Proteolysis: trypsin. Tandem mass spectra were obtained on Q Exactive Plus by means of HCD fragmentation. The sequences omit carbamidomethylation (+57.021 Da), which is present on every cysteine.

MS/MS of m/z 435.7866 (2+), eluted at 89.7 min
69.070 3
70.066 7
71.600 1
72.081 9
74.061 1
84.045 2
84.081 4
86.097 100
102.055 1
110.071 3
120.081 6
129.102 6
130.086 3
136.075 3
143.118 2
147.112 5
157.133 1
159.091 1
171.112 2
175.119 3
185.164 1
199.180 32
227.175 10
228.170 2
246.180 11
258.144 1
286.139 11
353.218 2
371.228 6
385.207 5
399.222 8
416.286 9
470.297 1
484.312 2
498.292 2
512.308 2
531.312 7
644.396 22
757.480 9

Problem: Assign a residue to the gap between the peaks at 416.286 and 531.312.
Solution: With a residue mass of 115.027, aspartate (D) matches the gap of 115.026.

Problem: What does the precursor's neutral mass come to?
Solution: 869.559 Da. Working: subtract the proton mass 1.00728 from the m/z, then multiply by 2.

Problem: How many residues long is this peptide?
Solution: 8 amino acid residues.

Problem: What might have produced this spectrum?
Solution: ILIDGIVK
Confidence in the match: 99%

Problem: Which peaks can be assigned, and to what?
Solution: imm V 72.081, imm K-NH3 84.081, imm L/I 86.097, y1-H2O 129.102, y1-NH3 130.086, int GI-CO 143.118, y1 147.112, int GI 171.112, a2 199.180, b2 227.175, y2-H2O 228.170, y2 246.180, int IDG 286.139, int DGIV 385.207, int LIDG 399.222, y4 416.286, a5 484.312, b5 512.308, y5 531.312, y6 644.396, y7 757.480

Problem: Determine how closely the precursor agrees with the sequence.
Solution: The expected m/z is 435.7866, making the error 0.0 ppm.

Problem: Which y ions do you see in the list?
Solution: y1, y2, y4, y5, y6 and y7.